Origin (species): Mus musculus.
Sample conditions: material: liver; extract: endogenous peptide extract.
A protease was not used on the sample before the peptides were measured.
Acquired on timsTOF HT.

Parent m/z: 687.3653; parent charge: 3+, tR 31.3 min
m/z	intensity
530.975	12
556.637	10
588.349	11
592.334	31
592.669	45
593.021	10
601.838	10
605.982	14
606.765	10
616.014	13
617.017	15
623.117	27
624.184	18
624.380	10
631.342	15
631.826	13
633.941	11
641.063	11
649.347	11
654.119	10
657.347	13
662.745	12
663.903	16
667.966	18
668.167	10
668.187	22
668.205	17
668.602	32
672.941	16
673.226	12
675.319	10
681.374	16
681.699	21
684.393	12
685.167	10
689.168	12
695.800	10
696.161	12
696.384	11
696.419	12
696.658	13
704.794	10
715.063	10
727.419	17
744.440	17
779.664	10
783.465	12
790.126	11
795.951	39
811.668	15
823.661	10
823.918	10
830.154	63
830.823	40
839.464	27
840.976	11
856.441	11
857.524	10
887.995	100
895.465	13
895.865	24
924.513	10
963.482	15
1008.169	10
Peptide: (ac)-GDAPSPEEKLHLITRNLQ (fairly confident)
PTMs: acetylation on the N-terminus
Precursor mass error: +2.1 ppm
Cleavages seen: 7 of 17
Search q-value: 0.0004
Measured neutral mass: 2059.074 Da
Residues the ladder does not order: G1-D2, P6-H11, T14-Q18
Marked peaks:
530.975	12	?
556.637	10	?
588.349	11	?
592.334	31	y15^3+
592.669	45	y15^3+ 13C
593.021	10	?
601.838	10	?
605.982	14	?
606.765	10	?
616.014	13	y16^3+
617.017	15	?
623.117	27	?
624.184	18	?
624.380	10	?
631.342	15	y5
631.826	13	?
633.941	11	?
641.063	11	?
649.347	11	?
654.119	10	?
657.347	13	?
662.745	12	?
663.903	16	?
667.966	18	?
668.167	10	?
668.187	22	?
668.205	17	?
668.602	32	?
672.941	16	?
673.226	12	?
675.319	10	?
681.374	16	p-H2O^3+
681.699	21	p-NH3^3+
684.393	12	?
685.167	10	?
689.168	12	?
695.800	10	?
696.161	12	?
696.384	11	?
696.419	12	?
696.658	13	?
704.794	10	?
715.063	10	?
727.419	17	y6-NH3
744.440	17	y6
779.664	10	?
783.465	12	?
790.126	11	?
795.951	39	y13^2+
811.668	15	?
823.661	10	?
823.918	10	?
830.154	63	?
830.823	40	?
839.464	27	y14^2+
840.976	11	?
856.441	11	?
857.524	10	y7
887.995	100	y15^2+
895.465	13	?
895.865	24	?
924.513	10	?
963.482	15	?
1008.169	10	?